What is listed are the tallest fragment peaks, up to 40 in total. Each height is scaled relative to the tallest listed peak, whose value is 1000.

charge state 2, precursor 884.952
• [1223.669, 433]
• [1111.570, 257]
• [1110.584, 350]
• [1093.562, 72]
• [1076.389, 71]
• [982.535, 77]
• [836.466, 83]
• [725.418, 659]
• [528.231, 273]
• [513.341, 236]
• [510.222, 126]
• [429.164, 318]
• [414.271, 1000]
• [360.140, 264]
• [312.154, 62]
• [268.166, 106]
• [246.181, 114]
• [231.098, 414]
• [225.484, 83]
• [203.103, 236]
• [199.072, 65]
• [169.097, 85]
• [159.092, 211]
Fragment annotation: 246.181 (y2), 414.271 (y4), 513.341 (y5), 725.418 (y7), 1110.584 (y10), 1223.669 (y11), 231.098 (b2), 360.140 (b3), 1093.562 (y10-NH3), 429.164 (b4-H2O), 528.231 (b5-H2O), 203.103 (a2), 169.097 (int(PA)), 268.166 (int(VPA)), 312.154 (int(PDV))
Peptide call: TEESVIEQQPDVPAVK (99%)
Modifications: none
Chemical formula: C76H125N19O29
Monoisotopic mass: 1767.8891 Da
Cleavages seen: 8 of 15
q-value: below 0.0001
Protein match: Titin-like (A0A3Q7F9D4)
Taxon: Solanum lycopersicum

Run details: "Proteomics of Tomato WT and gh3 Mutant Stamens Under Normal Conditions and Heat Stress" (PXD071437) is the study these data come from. Species of origin: Solanum lycopersicum. Sample details: strain: Micro-Tom; material: stamens from 10 mm floral buds. Digestion of the proteins employed trypsin. The experiment used Q Exactive as its mass spectrometer.